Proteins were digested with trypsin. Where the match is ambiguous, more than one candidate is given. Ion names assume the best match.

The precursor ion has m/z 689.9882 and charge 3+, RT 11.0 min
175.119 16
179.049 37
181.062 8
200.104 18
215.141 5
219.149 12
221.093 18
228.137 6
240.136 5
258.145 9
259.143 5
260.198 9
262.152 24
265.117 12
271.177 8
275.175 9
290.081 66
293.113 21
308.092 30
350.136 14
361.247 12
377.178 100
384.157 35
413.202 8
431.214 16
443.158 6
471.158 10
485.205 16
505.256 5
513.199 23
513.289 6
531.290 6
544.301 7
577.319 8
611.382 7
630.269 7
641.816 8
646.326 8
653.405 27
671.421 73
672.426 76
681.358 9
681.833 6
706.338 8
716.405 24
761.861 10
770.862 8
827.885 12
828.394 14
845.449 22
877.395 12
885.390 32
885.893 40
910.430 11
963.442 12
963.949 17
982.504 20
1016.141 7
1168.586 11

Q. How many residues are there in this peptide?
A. Residues: 18.

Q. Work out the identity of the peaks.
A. [(175.119, "y1 +R"), (531.290, "y4 +ENI"), (716.405, "y6 +GK"), (845.449, "y7 +E"), (982.504, "y8 +H"), (1168.586, "y9 +W"), (641.816, "y10(2+) +N"), (706.338, "y11(2+) +E"), (827.885, "y13(2+) +DQ"), (885.390, "y14(2+) +D"), (963.442, "y16(2+) +GV"), (200.104, "b3 +AAG"), (271.177, "y2-NH3"), (761.861, "y12-NH3(2+)"), (885.893, "y14(2+) M+1"), (963.949, "y16(2+) M+1")]

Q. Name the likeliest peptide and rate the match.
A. AAGVDDQENWHEGKENIR
Probability correct: 0.99
Alternatives: none close

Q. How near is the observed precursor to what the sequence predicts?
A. The calculated m/z comes out at 689.9875, for an error of +1.1 ppm.

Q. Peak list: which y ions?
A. y1, y4, y6, y7, y8, y9, y10, y11, y13, y14 and y16.

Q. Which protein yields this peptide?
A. Cytosol aminopeptidase (LAP3, G9K7V3, Mustela putorius), residues 105 to 122.

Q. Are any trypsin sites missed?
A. The number of missed sites is 1: after K14.